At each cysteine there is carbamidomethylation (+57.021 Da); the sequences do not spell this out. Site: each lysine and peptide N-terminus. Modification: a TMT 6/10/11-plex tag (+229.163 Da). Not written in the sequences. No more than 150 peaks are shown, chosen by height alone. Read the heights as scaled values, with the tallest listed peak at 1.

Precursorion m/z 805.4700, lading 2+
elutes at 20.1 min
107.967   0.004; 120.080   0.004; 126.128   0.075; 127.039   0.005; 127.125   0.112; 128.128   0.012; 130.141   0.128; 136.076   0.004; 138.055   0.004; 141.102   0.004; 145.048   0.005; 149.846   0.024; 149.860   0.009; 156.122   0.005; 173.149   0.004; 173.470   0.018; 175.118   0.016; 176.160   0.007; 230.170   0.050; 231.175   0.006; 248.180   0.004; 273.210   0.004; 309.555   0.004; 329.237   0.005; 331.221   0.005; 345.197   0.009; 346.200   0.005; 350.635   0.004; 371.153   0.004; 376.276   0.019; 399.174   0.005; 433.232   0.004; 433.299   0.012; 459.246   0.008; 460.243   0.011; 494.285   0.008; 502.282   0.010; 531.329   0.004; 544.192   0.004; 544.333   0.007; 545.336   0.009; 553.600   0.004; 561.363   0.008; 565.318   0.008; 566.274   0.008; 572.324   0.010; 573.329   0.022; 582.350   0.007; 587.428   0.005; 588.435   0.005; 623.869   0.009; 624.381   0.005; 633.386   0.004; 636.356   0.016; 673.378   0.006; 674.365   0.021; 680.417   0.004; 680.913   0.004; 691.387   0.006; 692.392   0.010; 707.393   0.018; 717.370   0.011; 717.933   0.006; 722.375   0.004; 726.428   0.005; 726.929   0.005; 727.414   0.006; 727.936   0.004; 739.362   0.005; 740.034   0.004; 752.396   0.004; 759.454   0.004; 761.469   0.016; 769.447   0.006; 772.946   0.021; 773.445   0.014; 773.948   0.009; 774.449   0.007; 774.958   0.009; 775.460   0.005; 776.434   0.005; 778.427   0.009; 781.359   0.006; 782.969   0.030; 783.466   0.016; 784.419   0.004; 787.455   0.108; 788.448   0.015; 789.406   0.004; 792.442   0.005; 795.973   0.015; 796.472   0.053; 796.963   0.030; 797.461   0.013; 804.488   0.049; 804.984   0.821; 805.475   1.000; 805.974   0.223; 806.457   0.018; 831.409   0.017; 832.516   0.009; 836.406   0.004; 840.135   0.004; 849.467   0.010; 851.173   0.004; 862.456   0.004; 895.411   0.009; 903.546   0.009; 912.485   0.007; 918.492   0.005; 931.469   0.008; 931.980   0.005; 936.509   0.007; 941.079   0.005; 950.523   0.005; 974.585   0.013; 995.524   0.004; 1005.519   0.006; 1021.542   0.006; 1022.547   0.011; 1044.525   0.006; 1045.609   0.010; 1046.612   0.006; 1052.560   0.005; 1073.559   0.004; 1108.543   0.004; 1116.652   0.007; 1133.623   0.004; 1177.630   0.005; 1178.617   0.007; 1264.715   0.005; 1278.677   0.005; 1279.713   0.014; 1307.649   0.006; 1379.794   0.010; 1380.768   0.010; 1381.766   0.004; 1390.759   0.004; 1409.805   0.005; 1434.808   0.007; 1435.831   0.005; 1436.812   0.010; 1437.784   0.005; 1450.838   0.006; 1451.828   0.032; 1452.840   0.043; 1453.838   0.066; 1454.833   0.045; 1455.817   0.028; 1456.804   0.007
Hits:
1. TYAAAAASLQGK	secure
Molecular formula: C66[13C]8H122N16[15N]2O21
Bond coverage: 11 of 11
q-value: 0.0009
Observed mass: 1608.925 Da
Stretches of unproven order: none
Identified fragments:
m/z 376.276: y1
m/z 433.299: y2
m/z 561.363: y3
m/z 761.469: y5
m/z 832.516: y6
m/z 903.546: y7
m/z 974.585: y8
m/z 1045.609: y9
m/z 1116.652: y10
m/z 1279.713: y11
m/z 331.221: b1
m/z 494.285: b2
m/z 565.318: b3
m/z 636.356: b4
m/z 707.393: b5
m/z 778.427: b6
m/z 849.467: b7
m/z 936.509: b8
m/z 1177.630: b10
m/z 544.333: y3-NH3
m/z 918.492: b8-H2O
m/z 796.472: precursor-H2O²⁺
m/z 796.963: precursor-NH3²⁺
m/z 805.475: precursor²⁺
m/z 136.076: imm. Y
m/z 230.170: tag ion
m/z 126.128: reporter
m/z 127.125: reporter
m/z 128.128: reporter
m/z 130.141: reporter
m/z 231.175: tag ion isotope
m/z 797.461: precursor-NH3²⁺ isotope
m/z 805.974: precursor²⁺ isotope
m/z 1046.612: y9 isotope

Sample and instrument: Sample: Chlamydomonas reinhardtii. Recorded for this sample: material: extracellular vesicles from culture medium. enzyme=trypsin. Acquisition details: instrument Orbitrap Fusion, fragmentation HCD.